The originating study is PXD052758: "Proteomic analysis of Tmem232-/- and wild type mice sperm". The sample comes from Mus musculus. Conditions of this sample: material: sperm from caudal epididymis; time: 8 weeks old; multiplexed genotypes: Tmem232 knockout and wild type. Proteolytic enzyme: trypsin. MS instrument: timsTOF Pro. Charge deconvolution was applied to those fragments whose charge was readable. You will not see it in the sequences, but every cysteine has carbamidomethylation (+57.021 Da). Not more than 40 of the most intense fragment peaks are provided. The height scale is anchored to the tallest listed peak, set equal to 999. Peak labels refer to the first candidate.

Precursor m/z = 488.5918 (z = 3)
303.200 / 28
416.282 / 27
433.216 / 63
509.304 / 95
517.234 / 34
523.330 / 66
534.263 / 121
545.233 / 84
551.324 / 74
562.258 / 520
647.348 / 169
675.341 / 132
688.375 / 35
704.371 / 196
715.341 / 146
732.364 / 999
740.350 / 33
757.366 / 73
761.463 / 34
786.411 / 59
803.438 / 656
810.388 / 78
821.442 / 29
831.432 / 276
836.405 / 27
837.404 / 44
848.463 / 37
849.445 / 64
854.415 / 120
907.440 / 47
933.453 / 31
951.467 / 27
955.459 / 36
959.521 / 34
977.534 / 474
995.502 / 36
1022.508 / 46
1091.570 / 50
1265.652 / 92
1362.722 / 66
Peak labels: 509.30 y5, 1265.65 y11, 1362.72 y12, 854.42 b7, 955.46 b8, 836.41 b7-H2O, 837.40 b7-NH3
Rank 1: TPCERPITPPAPK
Confidence: 0.90
Matched intensity: 9% | Bonds covered: 4 of 12 | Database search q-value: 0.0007 | Taxon: Mus musculus